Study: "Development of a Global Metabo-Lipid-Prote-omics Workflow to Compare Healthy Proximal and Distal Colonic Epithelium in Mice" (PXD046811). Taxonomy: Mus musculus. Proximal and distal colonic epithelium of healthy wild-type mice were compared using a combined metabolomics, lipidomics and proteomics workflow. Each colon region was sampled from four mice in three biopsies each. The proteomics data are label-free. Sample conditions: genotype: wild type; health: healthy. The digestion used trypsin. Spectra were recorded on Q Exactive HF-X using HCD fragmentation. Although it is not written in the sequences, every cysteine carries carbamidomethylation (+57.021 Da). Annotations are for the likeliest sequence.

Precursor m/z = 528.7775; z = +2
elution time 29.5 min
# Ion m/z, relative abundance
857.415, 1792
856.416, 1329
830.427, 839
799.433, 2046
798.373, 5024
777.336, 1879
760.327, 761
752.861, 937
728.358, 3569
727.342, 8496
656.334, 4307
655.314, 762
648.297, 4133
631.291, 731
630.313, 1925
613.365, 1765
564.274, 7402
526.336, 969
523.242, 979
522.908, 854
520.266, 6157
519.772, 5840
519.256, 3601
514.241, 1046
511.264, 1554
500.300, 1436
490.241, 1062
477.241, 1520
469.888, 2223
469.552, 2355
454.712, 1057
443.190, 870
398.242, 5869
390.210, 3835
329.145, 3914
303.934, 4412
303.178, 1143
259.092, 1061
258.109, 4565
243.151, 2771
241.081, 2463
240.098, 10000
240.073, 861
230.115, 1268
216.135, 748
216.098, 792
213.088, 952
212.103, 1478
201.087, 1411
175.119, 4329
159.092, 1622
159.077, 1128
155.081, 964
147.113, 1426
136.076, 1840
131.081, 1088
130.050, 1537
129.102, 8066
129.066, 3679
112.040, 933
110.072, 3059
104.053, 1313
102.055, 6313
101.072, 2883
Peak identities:
y1: 147.113
y4: 398.242
y5: 526.336
y6: 613.365
b2: 258.109
y1-H2O: 129.102
b2-H2O: 240.098
b2-NH3: 241.081
a1: 101.072
a2: 230.115
precursor-H2O++: 519.772
precursor-NH3++: 520.266
imm. E: 102.055
imm. W: 159.092
Plausible peptides:
1) QEWSKPPGK (prob. 0.99)
Modified residues: none | Formula: C48H73N13O14 | Theoretical neutral mass: 1055.5400 Da | Explained intensity: 35% | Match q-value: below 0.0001 | Organism: Mus musculus